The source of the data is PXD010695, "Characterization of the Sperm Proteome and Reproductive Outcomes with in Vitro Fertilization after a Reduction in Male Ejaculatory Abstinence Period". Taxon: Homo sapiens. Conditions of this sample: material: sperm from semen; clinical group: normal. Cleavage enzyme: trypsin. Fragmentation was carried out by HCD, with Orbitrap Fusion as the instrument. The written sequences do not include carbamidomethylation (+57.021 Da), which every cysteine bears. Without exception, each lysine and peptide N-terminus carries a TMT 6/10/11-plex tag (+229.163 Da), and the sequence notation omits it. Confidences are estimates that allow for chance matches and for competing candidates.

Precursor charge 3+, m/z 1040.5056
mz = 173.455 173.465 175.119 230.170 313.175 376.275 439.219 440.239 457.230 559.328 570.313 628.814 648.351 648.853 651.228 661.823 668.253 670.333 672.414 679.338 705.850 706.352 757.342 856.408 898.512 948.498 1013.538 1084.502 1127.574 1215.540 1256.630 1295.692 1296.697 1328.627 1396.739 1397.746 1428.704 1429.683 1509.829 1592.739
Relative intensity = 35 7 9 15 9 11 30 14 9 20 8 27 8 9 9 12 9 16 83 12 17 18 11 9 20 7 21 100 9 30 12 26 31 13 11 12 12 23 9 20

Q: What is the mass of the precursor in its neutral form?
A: Take the m/z, subtract 1.00728, multiply what remains by 3, and you get 3118.495 Da.

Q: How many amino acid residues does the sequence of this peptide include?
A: 25 residues.

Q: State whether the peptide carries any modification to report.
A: The answer is no.

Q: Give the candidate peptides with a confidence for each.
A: TVELPEDNETAVYTLMPMVMADQHR
Assignment confidence: 0.99
Could also be: none close

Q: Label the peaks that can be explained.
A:
y1: 175.12
intact tag: 230.17
y3: 440.24
b3: 559.33
b4: 672.41
y6: 757.34
y7: 856.41
b6: 898.51
b7: 1013.54
y9: 1084.50
b8: 1127.57
y10: 1215.54
b9: 1256.63
y11: 1328.63
b11: 1428.70
y12: 1429.68
y13: 1592.74

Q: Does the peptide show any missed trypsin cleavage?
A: There are none.

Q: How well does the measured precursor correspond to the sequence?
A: Calc. m/z 1040.5065, error -0.9 ppm.